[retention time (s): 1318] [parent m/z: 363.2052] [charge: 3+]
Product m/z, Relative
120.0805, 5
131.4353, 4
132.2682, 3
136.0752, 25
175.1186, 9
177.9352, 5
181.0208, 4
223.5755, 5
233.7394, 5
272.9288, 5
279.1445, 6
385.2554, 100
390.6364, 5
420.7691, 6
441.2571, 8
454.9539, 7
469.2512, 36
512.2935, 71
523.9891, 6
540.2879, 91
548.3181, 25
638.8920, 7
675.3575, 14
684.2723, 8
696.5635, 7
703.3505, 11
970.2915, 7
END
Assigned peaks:
136.0752,imm(Y)
175.1186,y(1)
385.2554,y(3)
441.2571,a(5)
469.2512,b(5)
512.2935,a(6)
540.2879,b(6)
548.3181,y(4)
675.3575,a(7)
703.3505,b(7)
Peptide call: RPGTGAYPLR (90%)
Mods: none
Elemental formula: C48H78N16O13
Mass error: +0.3 ppm
Bonds covered: 4 of 9
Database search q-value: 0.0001
From protein: Putative formate dehydrogenase SAV2309 (SAV2309, Q931G2)
Position in protein: 575-584
Species: Staphylococcus aureus
Neutral mass: 1086.594 Da
Stretches of unproven order: R1-G5, P8-L9

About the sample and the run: In terms of species, the sample is from Staphylococcus aureus. Sample conditions: extract: insoluble protein fraction, trypsin digest. Proteins were digested with trypsin. For these measurements the instrument was Q Exactive.